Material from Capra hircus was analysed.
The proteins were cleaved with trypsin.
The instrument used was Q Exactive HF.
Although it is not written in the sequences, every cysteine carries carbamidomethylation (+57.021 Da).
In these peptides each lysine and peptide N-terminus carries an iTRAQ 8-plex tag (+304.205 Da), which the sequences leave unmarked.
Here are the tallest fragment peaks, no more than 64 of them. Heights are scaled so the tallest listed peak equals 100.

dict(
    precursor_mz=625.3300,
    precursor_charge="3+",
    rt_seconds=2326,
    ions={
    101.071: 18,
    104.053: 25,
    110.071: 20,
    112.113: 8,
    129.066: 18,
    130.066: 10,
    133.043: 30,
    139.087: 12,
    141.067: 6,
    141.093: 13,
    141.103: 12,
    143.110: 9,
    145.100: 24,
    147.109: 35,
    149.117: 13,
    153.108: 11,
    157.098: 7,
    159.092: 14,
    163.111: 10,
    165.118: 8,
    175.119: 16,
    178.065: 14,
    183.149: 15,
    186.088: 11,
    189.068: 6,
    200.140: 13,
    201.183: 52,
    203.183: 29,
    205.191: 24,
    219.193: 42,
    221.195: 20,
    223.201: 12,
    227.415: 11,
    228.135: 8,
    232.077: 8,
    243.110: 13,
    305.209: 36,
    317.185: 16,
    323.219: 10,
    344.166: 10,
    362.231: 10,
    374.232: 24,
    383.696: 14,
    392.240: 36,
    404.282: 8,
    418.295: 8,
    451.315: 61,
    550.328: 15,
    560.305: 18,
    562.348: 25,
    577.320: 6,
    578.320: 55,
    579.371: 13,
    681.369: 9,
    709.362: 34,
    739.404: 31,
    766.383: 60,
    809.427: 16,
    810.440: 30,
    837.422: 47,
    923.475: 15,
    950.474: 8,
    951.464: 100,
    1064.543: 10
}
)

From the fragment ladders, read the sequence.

The precursor ion at m/z 625.3300 carries charge 3+, so its neutral mass is 1872.968 Da.

Reading from the C-terminal end, the y series starts at water plus a proton (19.018):
y1 451.315: +432.297 = K(+304.21)
y2 579.371: +128.056 = Q
y3 739.404: +160.033 = C(+57.02)
y4 810.440: +71.036 = A
Final y -> MH+: 1063.54 = residues not identified by this step

Reading the b ions from the N-terminus, with a proton (1.007) as the start:
b1 392.240: +391.233 = S with the terminal +304.21
b2 578.320: +186.080 = W
b3 709.362: +131.042 = M
b4 766.383: +57.021 = G
b5 837.422: +71.039 = A
b6 951.464: +114.042 = N
b7 1064.543: +113.079 = L/I

The peptide comes out as SWMGANIACQK, calculated mass 1872.980 Da. Note that the steps do not separate L from I.

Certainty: confident, 99%
Fragment annotation: 951.464: b6, 451.315: y1, 766.383: b4, 578.320: b2, 837.422: b5, 305.209: intact tag, 392.240: b1, 709.362: b3, 739.404: y3, 810.440: y4, 133.043: immonium C(cam), 104.053: immonium M, 562.348: y2-NH3, 560.305: b2-H2O, 129.066: int. GA, 101.071: immonium Q, 809.427: a5, 550.328: a2, 159.092: immonium W, 579.371: y2, 200.140: int. NI-CO, 243.110: int. GAN, 186.088: int. AN, 1064.543: b7, 681.369: a3, 228.135: int. NI, 189.068: int. MG